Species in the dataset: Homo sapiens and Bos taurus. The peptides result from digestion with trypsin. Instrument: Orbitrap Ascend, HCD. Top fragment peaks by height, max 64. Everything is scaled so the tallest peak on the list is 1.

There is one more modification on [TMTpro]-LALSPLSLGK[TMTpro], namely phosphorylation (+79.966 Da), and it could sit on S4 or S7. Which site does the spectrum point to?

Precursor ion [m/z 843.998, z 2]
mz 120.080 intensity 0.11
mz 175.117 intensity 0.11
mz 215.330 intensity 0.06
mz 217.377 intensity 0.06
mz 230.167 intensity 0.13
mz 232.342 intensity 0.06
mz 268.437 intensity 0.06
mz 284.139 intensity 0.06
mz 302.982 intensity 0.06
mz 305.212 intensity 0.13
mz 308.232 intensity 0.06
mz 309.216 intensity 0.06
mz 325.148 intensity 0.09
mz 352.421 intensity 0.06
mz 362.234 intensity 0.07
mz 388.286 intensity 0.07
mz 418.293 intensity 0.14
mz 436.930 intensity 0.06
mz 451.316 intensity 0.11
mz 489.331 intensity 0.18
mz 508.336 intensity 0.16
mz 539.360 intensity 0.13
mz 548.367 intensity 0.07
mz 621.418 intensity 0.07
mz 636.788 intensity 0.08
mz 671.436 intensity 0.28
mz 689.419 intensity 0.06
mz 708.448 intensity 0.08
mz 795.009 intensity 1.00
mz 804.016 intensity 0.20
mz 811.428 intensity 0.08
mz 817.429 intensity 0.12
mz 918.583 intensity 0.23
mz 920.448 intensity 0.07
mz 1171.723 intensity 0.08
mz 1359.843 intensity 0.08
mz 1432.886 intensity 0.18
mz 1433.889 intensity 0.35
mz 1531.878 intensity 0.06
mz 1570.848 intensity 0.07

The modification is placed on S4, which gives [TMTpro]-LALS[Phospho]PLSLGK[TMTpro]. The assignment to S4 agrees with y4 at 708.448 and y6 at 918.583, while the assignment to S7 does not.

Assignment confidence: 99%
Peak assignments:
mz,ion
451.32,y1 +K[TMTpro]
508.34,y2 +G
621.42,y3 +L
708.45,y4 +S
918.58,y6 +PL
418.29,b1 +[TMTpro]-L
489.33,b2 +A
1171.72,y9-H3PO4
671.44,b4-H3PO4
795.01,precursor-H3PO4²⁺
305.21,whole tag